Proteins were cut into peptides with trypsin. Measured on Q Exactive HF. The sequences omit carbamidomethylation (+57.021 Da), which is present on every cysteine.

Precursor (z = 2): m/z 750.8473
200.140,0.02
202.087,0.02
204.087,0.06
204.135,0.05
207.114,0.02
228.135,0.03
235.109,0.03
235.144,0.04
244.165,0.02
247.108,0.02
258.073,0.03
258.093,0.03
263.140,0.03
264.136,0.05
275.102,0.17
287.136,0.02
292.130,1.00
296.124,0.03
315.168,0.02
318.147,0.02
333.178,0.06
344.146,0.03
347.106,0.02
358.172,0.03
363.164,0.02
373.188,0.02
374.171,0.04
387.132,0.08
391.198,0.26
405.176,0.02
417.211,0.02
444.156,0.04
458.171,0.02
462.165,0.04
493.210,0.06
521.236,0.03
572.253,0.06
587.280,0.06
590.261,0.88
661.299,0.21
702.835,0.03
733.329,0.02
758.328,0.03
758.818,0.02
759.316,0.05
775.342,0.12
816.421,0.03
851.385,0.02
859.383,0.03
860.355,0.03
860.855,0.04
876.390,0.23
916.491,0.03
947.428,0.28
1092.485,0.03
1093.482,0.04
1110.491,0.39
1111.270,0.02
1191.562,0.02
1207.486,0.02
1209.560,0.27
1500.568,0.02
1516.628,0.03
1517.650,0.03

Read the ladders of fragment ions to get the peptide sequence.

The precursor at m/z 750.8473, charge 2+, has a neutral mass of 1499.680 Da.

For the y series, read from the C-terminus and start from water plus a proton (19.018):
y2 204.135: +185.117 = possibly G + K
y3 333.178: +129.043 = E
y4 493.210: +160.032 = C(+57.02)
y5 590.261: +97.051 = P
y6 661.299: +71.038 = A
y7 775.342: +114.043 = N
y8 876.390: +101.048 = T
y9 947.428: +71.038 = A
y10 1110.491: +163.063 = Y
y11 1209.560: +99.069 = V
From: last y ion; to: whole peptide (MH+); difference: 291.13 = possibly Q + Y

We read the b series from the N-terminus, starting from a proton (1.007):
b2 292.130: +291.123 = possibly Q + Y
b3 391.198: +99.068 = V

Reading, N- to C-terminus: [291.123 Da]VYATNAPCE[185.117 Da] (unresolved stretches are given as masses).

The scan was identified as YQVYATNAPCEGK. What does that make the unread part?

- YQ: calculated 291.122, observed 291.123
- GK: calculated 185.116, observed 185.117
The whole peptide comes to 1499.671 Da, against 1499.680 measured.

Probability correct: 0.99
Annotation:
200.140 → internal QV-CO
204.135 → y2
207.114 → internal YA-CO
228.135 → internal QV
235.109 → internal YA
235.144 → internal VY-CO
258.093 → internal PC
263.140 → internal VY
264.136 → a2
275.102 → b2-NH3
287.136 → internal ATN
292.130 → b2
315.168 → y3-H2O
333.178 → y3
358.172 → internal ATNA
373.188 → b3-H2O
374.171 → b3-NH3
387.132 → internal PCE
391.198 → b3
444.156 → internal PCEG
458.171 → internal APCE
493.210 → y4
572.253 → y5-H2O
590.261 → y5
661.299 → y6
775.342 → y7
876.390 → y8
947.428 → y9
1092.485 → y10-H2O
1093.482 → y10-H2O iso1
1110.491 → y10
1209.560 → y11